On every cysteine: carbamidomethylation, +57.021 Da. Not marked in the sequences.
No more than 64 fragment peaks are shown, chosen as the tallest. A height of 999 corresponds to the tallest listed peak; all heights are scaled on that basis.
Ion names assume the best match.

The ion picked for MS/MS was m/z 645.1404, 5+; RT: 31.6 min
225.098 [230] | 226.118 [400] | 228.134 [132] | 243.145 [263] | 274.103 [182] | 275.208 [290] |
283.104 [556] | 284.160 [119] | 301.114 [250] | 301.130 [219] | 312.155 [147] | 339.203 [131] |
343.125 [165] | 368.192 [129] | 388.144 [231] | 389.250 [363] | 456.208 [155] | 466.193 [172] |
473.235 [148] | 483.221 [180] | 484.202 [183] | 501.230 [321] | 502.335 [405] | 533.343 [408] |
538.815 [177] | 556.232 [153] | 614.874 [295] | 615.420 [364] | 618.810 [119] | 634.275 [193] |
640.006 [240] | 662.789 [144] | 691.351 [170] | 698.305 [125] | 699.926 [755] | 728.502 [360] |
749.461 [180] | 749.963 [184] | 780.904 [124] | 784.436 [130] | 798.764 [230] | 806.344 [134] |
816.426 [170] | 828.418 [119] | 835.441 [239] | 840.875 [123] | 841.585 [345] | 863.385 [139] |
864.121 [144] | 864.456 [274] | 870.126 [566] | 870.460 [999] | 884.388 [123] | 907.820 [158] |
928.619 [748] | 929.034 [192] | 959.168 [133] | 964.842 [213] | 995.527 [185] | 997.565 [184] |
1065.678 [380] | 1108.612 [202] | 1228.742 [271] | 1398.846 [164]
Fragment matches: y23^3+ iso1 (870.460), y12^2+ (699.926), y8 (928.619), y23^3+ (870.126), int(EGN-18) (283.104), y9^2+ (533.343), y4 (502.335), y9 (1065.678), y5 (615.420), y3 (389.250), y6 (728.502), y7 (841.585), b5 (501.230), y10^2+ (614.874), y2 (275.208), y10 (1228.742), int(NK) (243.145), int(EGN) (301.114), int(SEGN) (388.144), int(HS) (225.098), int(YH) (301.130), y26^3+ (964.842), y17^2+ (929.034), y13^2+ iso1 (749.963), y18^2+ (997.565), b5-17 (484.202), int(SEG) (274.103), b5-18 (483.221), y13^2+ (749.461), y12 (1398.846), y24^3+ (907.820), a5 (473.235), b3-18 (312.155), int(NL) (228.134)
Match: ISEGNLSQDFHHSSNAVGIYHSLIILNKK
P(correct): 99%
Mods: none
Theoretical neutral mass: 3220.6629 Da
Share of listed intensity explained: 68%
Bond coverage: 16 of 28
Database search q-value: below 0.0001
Protein match: Methyl-accepting chemotaxis protein (VSAL_I1636, B6EMD7)
Position in protein: 236-264
Taxon: Aliivibrio salmonicida
Precursor neutral mass: 3220.666 Da

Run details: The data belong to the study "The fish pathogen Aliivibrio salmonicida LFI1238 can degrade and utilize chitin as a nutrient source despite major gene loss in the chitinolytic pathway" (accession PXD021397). Sample source (organism): Aliivibrio salmonicida LFI1238. The proteins underwent trypsin digestion. Fragment spectra were generated by HCD and measured on Q Exactive.